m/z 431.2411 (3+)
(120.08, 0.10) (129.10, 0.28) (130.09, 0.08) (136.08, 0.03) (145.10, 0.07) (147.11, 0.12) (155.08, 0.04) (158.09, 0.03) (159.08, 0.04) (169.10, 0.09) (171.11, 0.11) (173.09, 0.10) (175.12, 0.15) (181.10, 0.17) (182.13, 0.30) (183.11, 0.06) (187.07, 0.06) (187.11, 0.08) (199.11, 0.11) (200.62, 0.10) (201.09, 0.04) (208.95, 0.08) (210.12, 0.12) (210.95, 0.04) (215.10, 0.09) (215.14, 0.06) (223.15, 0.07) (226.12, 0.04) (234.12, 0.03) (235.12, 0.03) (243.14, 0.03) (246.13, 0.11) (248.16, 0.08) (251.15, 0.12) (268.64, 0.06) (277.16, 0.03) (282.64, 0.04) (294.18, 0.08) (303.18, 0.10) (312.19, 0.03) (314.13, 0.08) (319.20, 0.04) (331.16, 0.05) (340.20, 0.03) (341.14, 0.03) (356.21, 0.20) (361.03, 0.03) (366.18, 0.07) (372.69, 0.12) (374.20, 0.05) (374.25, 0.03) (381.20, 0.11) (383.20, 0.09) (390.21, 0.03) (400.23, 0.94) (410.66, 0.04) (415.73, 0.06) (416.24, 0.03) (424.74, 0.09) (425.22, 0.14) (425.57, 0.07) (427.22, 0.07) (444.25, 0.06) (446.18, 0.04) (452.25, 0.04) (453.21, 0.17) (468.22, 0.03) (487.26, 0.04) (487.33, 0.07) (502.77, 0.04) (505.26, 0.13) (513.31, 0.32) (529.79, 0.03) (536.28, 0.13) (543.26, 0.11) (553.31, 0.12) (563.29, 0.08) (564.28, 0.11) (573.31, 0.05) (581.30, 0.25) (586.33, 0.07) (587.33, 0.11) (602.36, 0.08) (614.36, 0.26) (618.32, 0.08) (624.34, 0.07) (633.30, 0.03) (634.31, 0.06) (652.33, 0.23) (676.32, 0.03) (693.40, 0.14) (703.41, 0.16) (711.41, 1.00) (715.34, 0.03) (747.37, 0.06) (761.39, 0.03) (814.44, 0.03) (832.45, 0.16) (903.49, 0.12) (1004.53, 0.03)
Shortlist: {"KSDLHPTLPAGR": "99%"}
Molecular formula: C56H94N18O17
Calculated mass: 1290.7044 Da
Explained intensity: 52%
Protein match: Cell cycle control protein 50A (TMEM30A, Q9NV96)
Protein positions: 279-290
Ions assigned:
mz,ion
158.09,y1-NH3
169.10,internal PA
175.12,y1
199.11,b2-NH3
200.62,y4²⁺
215.14,internal TL
223.15,internal LH-CO
226.12,internal PAG
235.12,internal HP
251.15,internal LH
282.64,b5-NH3²⁺
303.18,y3
314.13,b3-NH3
331.16,b3
356.21,y7²⁺
366.18,internal DLH
381.20,b7-H2O²⁺
383.20,y4-NH3
390.21,b7²⁺
400.23,y4
415.73,y8-H2O²⁺
424.74,y8²⁺
425.57,parent-NH3³⁺
427.22,b4-NH3
444.25,b4
453.21,internal SDLH
513.31,y5
529.79,y10-H2O²⁺
553.31,a5
563.29,b5-H2O
564.28,b5-NH3
573.31,y11-H2O²⁺
581.30,b5
614.36,y6
693.40,y7-H2O
711.41,y7
761.39,b7-H2O

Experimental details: Sample from Homo sapiens. Conditions of this sample: material: retinal pigment epithelium, organelle-enriched fraction; clinical group: no AMD (Minnesota Grading System stage 1). Digestion enzyme: trypsin. The spectra were recorded on Orbitrap Fusion Lumos.